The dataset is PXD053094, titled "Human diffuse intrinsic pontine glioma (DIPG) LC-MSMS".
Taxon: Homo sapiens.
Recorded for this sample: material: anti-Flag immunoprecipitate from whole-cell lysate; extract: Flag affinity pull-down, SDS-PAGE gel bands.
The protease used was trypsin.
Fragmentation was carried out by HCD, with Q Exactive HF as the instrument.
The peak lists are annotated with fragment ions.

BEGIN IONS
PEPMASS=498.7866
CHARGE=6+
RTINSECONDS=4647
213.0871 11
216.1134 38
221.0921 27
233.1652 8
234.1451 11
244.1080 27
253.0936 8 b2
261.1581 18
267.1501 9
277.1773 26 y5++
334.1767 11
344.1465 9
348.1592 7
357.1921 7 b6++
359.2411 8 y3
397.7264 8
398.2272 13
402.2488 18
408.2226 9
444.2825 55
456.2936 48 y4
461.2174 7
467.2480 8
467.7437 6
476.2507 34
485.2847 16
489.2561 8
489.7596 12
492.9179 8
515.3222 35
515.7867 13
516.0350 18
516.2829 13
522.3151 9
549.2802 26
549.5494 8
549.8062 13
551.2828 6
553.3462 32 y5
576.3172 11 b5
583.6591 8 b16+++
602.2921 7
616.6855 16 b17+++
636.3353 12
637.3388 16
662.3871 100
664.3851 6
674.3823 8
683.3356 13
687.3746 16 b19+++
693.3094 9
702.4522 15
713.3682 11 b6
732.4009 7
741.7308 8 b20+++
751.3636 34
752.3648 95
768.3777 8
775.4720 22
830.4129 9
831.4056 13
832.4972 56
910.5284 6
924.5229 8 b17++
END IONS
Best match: HDLPLHPAVVKPHLGHVPDYLVPPALR
P(correct): 90%
Competing matches: -
Molecular formula: C141H219N39O33; Theoretical neutral mass: 2986.6658 Da; Mass error: +3.4 ppm; Intensity explained: 18%; Bond coverage: 10 of 26; Protein: Probable ATP-dependent RNA helicase DDX56 (DDX56, Q9NY93); Position in protein: 476-502; Measured neutral mass: 2986.676 Da; Order taken from the database: H1-D2, L3-L5, P7-H16, P18-D19, L21-V22, A25-R27